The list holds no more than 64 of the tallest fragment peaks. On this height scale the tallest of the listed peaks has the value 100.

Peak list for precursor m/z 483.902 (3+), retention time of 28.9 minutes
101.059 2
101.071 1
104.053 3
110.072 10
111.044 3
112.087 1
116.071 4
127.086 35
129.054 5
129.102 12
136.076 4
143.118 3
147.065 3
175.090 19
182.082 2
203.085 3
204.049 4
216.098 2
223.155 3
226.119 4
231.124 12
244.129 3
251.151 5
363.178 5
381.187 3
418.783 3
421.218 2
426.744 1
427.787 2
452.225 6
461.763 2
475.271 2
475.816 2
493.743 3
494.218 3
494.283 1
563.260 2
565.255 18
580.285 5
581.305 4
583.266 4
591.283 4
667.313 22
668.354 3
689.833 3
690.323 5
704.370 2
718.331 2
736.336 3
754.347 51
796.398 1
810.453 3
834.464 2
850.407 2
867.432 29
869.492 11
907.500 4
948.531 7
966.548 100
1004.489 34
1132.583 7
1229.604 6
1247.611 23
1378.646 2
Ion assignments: 101.071 imm(Q) | 104.053 imm(M) | 110.072 imm(H) | 112.087 imm(R-NH3) | 136.076 imm(Y) | 175.090 a2 | 182.082 y1 | 203.085 b2 | 216.098 internal SQ | 223.155 internal HL-CO | 244.129 internal DK | 251.151 internal HL | 381.187 internal DKH | 452.225 y3 | 493.743 y8-H2O(2+) | 563.260 y4-NH3 | 565.255 b5-H2O | 580.285 y4 | 583.266 b5 | 667.313 y5 | 689.833 y11(2+) | 736.336 y6-H2O | 754.347 y6 | 850.407 y7-NH3 | 867.432 y7 | 1004.489 y8 | 1132.583 y9 | 1229.604 y10-H2O | 1247.611 y10 | 1378.646 y11
Best candidate: AMDKHLSSQNRY (confidence 99%)
Modifications: none
Molecular formula: C60H96N20O20S
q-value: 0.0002
From protein: Inosine-5'-monophosphate dehydrogenase 2 (IMPDH2, P12268)
Species: Homo sapiens
Neutral mass: 1448.684 Da
Order not fixed by the main ion series: N10-R11

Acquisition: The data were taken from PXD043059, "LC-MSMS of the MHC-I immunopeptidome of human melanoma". The sample was sourced from Homo sapiens. Sample conditions: extract: MHC class I immunoprecipitated peptides. Measurement was carried out with no protease digestion. Acquisition instrument: orbitrap.